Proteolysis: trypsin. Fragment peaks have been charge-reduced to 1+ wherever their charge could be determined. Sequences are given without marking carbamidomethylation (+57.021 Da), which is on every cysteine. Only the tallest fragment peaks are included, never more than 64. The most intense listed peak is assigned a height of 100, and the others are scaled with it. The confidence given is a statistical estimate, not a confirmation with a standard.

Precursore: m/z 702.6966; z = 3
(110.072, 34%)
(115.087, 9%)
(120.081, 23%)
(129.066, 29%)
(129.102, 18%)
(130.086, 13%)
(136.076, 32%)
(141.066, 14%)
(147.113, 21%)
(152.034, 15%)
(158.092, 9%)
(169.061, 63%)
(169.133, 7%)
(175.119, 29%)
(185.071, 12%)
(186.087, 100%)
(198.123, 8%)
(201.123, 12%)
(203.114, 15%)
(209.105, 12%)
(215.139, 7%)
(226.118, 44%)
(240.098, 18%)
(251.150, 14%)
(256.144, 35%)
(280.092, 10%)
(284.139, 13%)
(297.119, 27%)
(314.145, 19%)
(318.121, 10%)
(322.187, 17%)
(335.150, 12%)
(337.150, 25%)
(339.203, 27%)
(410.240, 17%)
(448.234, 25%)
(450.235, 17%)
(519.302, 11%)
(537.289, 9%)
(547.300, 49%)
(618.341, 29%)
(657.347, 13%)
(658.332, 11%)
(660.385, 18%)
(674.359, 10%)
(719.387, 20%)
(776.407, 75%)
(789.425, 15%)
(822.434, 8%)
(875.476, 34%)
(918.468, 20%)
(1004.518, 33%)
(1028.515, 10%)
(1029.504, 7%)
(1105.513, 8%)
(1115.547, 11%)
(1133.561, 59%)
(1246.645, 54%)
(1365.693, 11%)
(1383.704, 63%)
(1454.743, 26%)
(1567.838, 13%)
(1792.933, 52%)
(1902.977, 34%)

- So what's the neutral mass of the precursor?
  Applying (m/z − 1.00728) × 3 yields 2105.068 Da.

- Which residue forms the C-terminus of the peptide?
  Residue: arginine (R).

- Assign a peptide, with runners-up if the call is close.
  GQQPQLAHLEEVGTAVLCR (very strong)

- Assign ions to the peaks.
  110.072 H immonium | 158.092 a2 | 169.061 b2-17 | 175.119 y1 | 186.087 b2 | 198.123 int(QP-28) | 209.105 int(AH) | 226.118 int(QP) | 251.150 int(HL) | 297.119 b3-17 | 314.145 b3 | 318.121 y2-17 | 322.187 int(LAH) | 335.150 y2 | 339.203 int(PQL) | 410.240 int(PQLA) | 448.234 y3 | 547.300 y4 | 618.341 y5 | 660.385 int(PQLAHL) | 719.387 y6 | 776.407 y7 | 875.476 y8 | 1004.518 y9 | 1115.547 y10-18 | 1133.561 y10 | 1246.645 y11 | 1365.693 y12-18 | 1383.704 y12 | 1454.743 y13 | 1567.838 y14 | 1792.933 y16 | 1902.977 y17-18

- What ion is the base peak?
  It is b2 at m/z 186.087: the first 2 residues (GQ), charge 1+.

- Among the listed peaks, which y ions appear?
  y1, y2, y3, y4, y5, y6, y7, y8, y9, y10, y11, y12, y13, y14 and y16.

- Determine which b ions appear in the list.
  b2 and b3.

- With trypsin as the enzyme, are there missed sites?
  None present.